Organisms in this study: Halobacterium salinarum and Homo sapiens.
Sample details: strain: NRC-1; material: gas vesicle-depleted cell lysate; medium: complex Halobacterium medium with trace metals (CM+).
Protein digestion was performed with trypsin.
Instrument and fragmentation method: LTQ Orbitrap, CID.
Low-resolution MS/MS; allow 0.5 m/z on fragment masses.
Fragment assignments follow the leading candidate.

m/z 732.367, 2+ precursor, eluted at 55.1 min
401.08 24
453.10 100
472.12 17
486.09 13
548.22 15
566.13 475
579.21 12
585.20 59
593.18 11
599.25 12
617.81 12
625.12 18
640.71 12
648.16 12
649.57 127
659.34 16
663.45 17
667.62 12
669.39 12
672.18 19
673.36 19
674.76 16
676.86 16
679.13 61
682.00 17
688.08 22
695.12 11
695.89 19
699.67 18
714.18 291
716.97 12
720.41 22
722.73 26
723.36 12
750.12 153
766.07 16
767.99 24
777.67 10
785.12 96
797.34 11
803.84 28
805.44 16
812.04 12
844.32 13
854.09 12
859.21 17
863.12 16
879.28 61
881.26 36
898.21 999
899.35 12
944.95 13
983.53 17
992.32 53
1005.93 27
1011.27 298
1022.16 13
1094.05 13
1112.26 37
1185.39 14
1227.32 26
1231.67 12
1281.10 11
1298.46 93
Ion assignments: y4 453.10, y5 566.13, y6 679.13, y7 750.12, y8 879.28, y9 992.32, b5 585.20, b6 714.18, b7 785.12, b8 898.21, b9 1011.27, b10 1112.26, b11 1227.32, b12 1298.46, b7-17 767.99, b8-17 881.26, b8 13C 899.35
Candidate: VNEELEAIITDAF (firm)
Elemental formula: C65H102N14O24; Calculated mass: 1462.7191 Da; Explained intensity: 77%; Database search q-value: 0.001; From protein: NADP-specific glutamate dehydrogenase A1 (gdhA1, Q9HRM7); Measured neutral mass: 1462.719 Da; Termini: one end was not made by the enzyme; Stretches of unproven order: V1-E4